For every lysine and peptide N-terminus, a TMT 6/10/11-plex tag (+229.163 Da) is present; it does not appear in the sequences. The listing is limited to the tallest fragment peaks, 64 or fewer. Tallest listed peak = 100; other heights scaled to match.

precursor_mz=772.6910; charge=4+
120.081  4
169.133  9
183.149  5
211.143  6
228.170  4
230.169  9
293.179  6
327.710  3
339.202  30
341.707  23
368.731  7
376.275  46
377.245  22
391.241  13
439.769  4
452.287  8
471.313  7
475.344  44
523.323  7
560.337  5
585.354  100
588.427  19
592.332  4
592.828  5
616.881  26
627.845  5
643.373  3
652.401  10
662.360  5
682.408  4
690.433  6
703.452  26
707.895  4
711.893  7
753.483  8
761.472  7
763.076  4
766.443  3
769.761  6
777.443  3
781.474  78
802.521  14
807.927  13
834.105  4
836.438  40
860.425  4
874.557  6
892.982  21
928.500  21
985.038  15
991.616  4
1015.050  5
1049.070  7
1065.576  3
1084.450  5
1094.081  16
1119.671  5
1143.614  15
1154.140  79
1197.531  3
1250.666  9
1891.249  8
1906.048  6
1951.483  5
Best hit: LGANPVPLQLAIGAEEGFTGVVDLVK and a sodium ion in place of a proton (+21.982 Da), position not fixed by the fragments
Probability correct: 90%
Fragment matches: 120.081 is imm. F, 183.149 is PL-28 internal, 211.143 is PL internal, 230.169 is cleaved tag, 339.202 is PLQ internal, 376.275 is y1, 452.287 is PLQL internal, 471.313 is b3, 475.344 is y2, 523.323 is PLQLA internal, 585.354 is b4, 588.427 is y3, 682.408 is b5, 703.452 is y4, 707.895 is y11^2+, 753.483 is a6, 781.474 is b6, 802.521 is y5, 807.927 is y13^2+, 836.438 is y14^2+, 892.982 is y15^2+, 928.500 is y16^2+, 985.038 is y17^2+, 991.616 is b8, 1049.070 is y18^2+, 1119.671 is b9, 1154.140 is y20^2+

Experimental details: TMT-labelled peptides; LC-MS/MS with Top10 HCD, isolation window 2, stepped collision energy 45, 60 min gradient. Peptides were produced with trypsin as the protease. Precursor fragmentation: HCD.